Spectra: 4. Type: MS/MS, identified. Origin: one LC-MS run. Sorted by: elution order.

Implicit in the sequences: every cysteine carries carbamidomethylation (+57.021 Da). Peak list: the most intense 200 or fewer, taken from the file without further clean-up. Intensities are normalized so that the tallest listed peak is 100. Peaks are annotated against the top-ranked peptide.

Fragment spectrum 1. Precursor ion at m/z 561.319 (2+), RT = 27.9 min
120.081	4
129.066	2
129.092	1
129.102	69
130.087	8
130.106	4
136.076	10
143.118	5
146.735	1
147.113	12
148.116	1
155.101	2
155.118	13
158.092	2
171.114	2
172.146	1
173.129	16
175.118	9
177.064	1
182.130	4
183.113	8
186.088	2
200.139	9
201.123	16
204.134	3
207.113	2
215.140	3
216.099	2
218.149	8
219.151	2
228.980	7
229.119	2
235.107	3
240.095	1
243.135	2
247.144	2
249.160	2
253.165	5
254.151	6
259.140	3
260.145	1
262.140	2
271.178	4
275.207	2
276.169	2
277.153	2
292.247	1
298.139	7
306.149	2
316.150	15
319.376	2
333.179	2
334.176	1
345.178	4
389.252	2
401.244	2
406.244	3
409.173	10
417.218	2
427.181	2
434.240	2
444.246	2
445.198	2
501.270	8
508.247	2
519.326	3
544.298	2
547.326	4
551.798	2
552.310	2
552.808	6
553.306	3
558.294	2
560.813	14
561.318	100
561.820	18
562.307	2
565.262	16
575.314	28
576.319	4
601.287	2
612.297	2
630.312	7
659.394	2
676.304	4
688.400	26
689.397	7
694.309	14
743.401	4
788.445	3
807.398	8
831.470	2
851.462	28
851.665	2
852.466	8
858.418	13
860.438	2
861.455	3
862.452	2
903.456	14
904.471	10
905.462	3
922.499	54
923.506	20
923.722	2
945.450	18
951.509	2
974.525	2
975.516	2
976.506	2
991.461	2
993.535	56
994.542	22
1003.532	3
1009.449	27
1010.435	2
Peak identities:
136.076 imm(Y)
143.118 int LG-CO
158.092 y1-NH3
171.114 int LG
172.146 a2
175.118 y1
182.130 b2-H2O
183.113 b2-NH3
200.139 b2
207.113 int AY-CO
215.140 int LT
235.107 int AY
243.135 int EL
249.160 int YL-CO
253.165 b3-H2O
254.151 b3-NH3
259.140 y2-NH3
260.145 y2-NH3 isotope
271.178 b3
276.169 y2
277.153 int YL
334.176 int YLG
389.252 y3
406.244 a4
417.218 b4-NH3
434.240 b4
501.270 y4-NH3
519.326 a5
547.326 b5
552.310 precursor-H2O++
552.808 precursor-NH3++
553.306 precursor-NH3++ isotope
558.294 y5-NH3
561.318 precursor++
561.820 precursor++ isotope
575.314 y5
576.319 y5 isotope
688.400 y6
689.397 y6 isotope
851.462 y7
852.466 y7 isotope
905.462 y8-NH3
922.499 y8
923.506 y8 isotope
975.516 y9-H2O
976.506 y9-NH3
993.535 y9
994.542 y9 isotope
Best hit: KAAYLGELTR (confidence 99%)
Elemental formula: C50H84N14O15

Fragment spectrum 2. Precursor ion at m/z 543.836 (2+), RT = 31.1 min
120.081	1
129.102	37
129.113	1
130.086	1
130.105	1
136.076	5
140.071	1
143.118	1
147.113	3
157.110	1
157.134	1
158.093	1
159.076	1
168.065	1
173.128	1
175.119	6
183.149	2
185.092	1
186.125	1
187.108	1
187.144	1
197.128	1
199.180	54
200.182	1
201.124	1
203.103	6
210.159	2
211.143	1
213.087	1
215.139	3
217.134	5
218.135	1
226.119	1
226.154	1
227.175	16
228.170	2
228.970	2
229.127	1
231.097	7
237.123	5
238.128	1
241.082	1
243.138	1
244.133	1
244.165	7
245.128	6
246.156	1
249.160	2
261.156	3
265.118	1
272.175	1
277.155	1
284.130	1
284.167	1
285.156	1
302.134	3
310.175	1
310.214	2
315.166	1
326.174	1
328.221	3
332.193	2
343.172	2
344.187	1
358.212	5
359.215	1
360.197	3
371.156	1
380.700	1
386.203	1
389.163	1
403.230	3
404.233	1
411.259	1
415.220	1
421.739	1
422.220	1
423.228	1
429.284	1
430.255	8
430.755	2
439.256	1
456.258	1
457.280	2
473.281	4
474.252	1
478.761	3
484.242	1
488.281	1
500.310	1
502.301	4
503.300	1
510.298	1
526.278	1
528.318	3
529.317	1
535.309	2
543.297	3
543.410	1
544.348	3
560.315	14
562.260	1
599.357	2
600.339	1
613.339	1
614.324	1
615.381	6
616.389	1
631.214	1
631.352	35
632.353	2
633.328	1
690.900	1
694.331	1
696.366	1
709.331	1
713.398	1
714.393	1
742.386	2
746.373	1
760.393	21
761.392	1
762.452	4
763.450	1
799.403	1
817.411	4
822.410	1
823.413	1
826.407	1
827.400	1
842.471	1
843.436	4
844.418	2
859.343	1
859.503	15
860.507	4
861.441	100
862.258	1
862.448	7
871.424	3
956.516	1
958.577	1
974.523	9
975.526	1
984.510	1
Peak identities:
120.081 imm(F)
129.102 y1-H2O
130.086 y1-NH3
130.105 y1-H2O isotope
147.113 y1
210.159 b2-H2O
211.143 b2-NH3
228.170 b2
243.138 y5-NH3++
261.156 y2
315.166 y3-NH3
332.193 y3
386.203 y4-NH3
403.230 y4
404.233 y4 isotope
421.739 y8-NH3++
430.255 y8++
430.755 y8++ isotope
502.301 y5
503.300 y5 isotope
615.381 y6
616.389 y6 isotope
762.452 y7
763.450 y7 isotope
842.471 y8-NH3
859.503 y8
860.507 y8 isotope
958.577 y9
Best hit: KVPFLVAANK (confidence 90%)
Elemental formula: C52H87N13O12

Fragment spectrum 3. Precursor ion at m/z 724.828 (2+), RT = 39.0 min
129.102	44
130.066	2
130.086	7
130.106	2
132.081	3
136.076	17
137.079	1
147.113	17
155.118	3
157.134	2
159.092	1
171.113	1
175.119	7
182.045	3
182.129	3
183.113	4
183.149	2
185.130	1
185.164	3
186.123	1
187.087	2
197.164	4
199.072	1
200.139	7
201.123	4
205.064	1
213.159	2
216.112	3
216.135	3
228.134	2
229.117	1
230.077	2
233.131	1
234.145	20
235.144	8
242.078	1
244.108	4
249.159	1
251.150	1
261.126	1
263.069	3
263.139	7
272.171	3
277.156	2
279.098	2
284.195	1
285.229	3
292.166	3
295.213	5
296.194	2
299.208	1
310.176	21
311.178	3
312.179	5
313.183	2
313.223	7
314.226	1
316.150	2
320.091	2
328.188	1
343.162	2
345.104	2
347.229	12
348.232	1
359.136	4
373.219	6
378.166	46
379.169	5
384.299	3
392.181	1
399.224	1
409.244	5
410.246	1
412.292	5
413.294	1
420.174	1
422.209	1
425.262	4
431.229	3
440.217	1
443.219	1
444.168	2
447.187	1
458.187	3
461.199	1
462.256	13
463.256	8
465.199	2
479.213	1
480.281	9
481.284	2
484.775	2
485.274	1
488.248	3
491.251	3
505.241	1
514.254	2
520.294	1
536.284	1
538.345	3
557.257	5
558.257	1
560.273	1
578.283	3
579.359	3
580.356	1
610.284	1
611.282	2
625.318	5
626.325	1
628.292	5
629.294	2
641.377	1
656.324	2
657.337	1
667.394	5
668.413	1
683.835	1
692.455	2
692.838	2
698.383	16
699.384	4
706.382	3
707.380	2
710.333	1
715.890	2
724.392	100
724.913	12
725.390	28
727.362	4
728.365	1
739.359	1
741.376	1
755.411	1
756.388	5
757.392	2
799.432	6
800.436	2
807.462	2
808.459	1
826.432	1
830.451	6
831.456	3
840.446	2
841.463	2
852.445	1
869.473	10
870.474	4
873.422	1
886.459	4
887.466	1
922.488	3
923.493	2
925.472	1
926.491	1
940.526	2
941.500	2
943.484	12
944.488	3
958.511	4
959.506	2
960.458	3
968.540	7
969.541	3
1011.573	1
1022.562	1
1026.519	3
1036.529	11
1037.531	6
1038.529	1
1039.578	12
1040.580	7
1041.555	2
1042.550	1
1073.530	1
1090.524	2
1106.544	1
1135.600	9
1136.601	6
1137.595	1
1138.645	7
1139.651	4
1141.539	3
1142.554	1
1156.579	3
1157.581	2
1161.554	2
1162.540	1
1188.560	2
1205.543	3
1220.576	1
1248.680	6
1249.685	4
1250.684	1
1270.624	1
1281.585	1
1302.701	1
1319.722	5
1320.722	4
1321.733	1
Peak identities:
159.092 imm(W)
175.119 y1
216.112 a2
244.108 b2
272.171 y2
359.136 b3
373.219 y3
488.248 y4
698.383 y6
699.384 y6 isotope
799.432 y7
800.436 y7 isotope
886.459 y8
887.466 y8 isotope
925.472 y9-H2O
943.484 y9
944.488 y9 isotope
1026.519 y10-CH4SO
1090.524 y10
1205.543 y11
Best hit: GWDM(ox)GSTPIDTPR (confidence 90%)
Elemental formula: C61H93N17O22S

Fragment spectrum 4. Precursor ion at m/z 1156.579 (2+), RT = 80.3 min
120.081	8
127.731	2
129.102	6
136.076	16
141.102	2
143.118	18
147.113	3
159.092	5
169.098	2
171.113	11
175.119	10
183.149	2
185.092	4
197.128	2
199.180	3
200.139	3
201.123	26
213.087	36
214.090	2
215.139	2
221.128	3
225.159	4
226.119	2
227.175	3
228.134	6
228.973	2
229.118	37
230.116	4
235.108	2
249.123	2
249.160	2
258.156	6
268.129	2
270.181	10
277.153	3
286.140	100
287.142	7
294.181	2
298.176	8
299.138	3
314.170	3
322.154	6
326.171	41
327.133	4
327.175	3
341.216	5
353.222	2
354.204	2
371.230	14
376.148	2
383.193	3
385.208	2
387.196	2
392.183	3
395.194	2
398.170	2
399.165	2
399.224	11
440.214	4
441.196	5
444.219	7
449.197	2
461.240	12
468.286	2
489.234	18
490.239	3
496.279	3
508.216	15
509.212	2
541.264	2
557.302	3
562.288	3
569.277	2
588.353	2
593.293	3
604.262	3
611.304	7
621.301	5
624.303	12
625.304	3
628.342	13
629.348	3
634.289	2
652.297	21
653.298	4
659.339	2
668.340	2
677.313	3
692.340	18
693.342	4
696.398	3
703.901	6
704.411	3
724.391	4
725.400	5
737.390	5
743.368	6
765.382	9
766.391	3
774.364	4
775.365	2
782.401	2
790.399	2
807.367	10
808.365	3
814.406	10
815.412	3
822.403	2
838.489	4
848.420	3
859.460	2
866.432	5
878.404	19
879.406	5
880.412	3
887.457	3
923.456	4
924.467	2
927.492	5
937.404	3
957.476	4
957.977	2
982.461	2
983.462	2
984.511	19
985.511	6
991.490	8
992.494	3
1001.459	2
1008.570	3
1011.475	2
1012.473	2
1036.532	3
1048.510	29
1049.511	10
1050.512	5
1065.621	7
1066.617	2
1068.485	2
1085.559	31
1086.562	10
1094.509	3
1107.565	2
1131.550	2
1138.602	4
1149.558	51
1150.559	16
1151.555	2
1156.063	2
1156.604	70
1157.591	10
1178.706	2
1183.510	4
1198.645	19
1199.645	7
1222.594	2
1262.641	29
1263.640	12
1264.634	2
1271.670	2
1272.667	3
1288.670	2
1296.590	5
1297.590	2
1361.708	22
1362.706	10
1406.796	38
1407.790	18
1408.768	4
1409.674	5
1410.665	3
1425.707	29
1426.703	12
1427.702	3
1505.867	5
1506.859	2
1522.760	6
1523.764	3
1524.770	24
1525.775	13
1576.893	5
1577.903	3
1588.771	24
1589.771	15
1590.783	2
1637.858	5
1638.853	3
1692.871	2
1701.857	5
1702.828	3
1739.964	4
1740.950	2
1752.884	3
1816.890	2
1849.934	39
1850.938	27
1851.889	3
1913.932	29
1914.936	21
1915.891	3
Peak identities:
136.076 imm(Y)
175.119 y1
185.092 int PD-CO
197.128 int IT-H2O
201.123 a2
213.087 int PD
214.090 int PD isotope
215.139 int IT
229.118 b2
249.160 int IY-CO
258.156 y2-CH4SO
268.129 b3-H2O
277.153 int IY
286.140 b3
287.142 b3 isotope
299.138 int YY-CO
322.154 y2
326.171 int IPD
327.133 int YY
327.175 int IPD isotope
371.230 a4
383.193 int GIPD
387.196 y3-CH4SO
392.183 int DIY
399.224 b4
444.219 y4-CH4SO
489.234 int PDIY
490.239 int PDIY isotope
496.279 b5
508.216 y4
541.264 int YYIT
557.302 y5-CH4SO
593.293 b6-H2O
611.304 b6
621.301 y5
628.342 y6-CH4SO
629.348 y6-CH4SO isotope
652.297 int PDIYY
653.298 int PDIYY isotope
692.340 y6
693.342 y6 isotope
696.398 a7
724.391 b7
743.368 y7-CH4SO
765.382 int PDIYYI
766.391 int PDIYYI isotope
807.367 y7
808.365 y7 isotope
814.406 y8-CH4SO
815.412 y8-CH4SO isotope
859.460 a8
878.404 y8
879.406 y8 isotope
880.412 y8 2nd isotope
887.457 b8
927.492 y9-CH4SO
957.476 y17++
957.977 y17++ isotope
984.511 y10-CH4SO
985.511 y10-CH4SO isotope
991.490 y9
992.494 y9 isotope
1048.510 y10
1049.511 y10 isotope
1050.512 y10 2nd isotope
1085.559 y11-CH4SO
1086.562 y11-CH4SO isotope
1131.550 y11-H2O
1149.558 y11
1150.559 y11 isotope
1151.555 y11 2nd isotope
1198.645 y12-CH4SO
1199.645 y12-CH4SO isotope
1262.641 y12
1263.640 y12 isotope
1264.634 y12 2nd isotope
1361.708 y13-CH4SO
1362.706 y13-CH4SO isotope
1425.707 y13
1426.703 y13 isotope
1427.702 y13 2nd isotope
1524.770 y14-CH4SO
1525.775 y14-CH4SO isotope
1588.771 y14
1589.771 y14 isotope
1590.783 y14 2nd isotope
1637.858 y15-CH4SO
1638.853 y15-CH4SO isotope
1701.857 y15
1752.884 y16-CH4SO
1816.890 y16
1849.934 y17-CH4SO
1850.938 y17-CH4SO isotope
1913.932 y17
1914.936 y17 isotope
Best hit: DLGIPDIYYITGLADALGEM(ox)R (confidence 99%)
Elemental formula: C103H162N24O34S
Apparently also in the isolation window: VAVVDWDTDVYMTAYYAVPMIGAVLHTVNVR, 3+, precursor 1156.92. Ions: b2 171.113, b3 270.181, y7 838.489, b9 1001.459, y10 1065.621, y11 1178.706, y13 1406.796, y14 1505.867, y15 1576.893, y16 1739.964

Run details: Recorded for this sample: organism: Metallosphaera javensis and Candidatus Micrarchaeota ARM-1; material: whole cells; treatment: co-culture with symbiont ARM-1. Digestion of the proteins employed trypsin. Precursors were fragmented using HCD; instrument: Orbitrap Exploris 480.